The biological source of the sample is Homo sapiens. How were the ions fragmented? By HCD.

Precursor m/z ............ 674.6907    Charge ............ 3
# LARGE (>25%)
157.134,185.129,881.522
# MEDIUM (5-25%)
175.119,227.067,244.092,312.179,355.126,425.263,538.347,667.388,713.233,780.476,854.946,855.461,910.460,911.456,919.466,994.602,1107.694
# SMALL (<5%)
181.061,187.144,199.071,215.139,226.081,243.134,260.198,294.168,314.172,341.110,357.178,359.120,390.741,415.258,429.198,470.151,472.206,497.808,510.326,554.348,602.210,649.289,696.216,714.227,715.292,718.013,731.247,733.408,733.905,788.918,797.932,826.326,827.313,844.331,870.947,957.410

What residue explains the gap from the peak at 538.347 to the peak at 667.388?
The step is 129.041; glutamate (E) has residue mass 129.043 and matches it.

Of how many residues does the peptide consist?
17 residues long.

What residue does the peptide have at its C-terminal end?
R, arginine.

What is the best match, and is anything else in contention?
AIEDQDNELITLEIIHR [99%]

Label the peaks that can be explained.
157.134,a2
175.119,y1
185.129,b2
187.144,int(IT-CO)
215.139,int(IT)
243.134,int(IE)
244.092,int(DQ)
294.168,y2-H2O
312.179,y2
314.172,b3
357.178,int(NEL)
359.120,int(DQD)
390.741,y6^2+
425.263,y3
429.198,b4
472.206,int(DNEL)
497.808,y8^2+
538.347,y4
554.348,y9^2+
667.388,y5
733.408,y12^2+
733.905,y12^2+ iso1
780.476,y6
788.918,y13-NH3^2+
854.946,y14^2+
881.522,y7
910.460,y15-H2O^2+
919.466,y15^2+
994.602,y8
1107.694,y9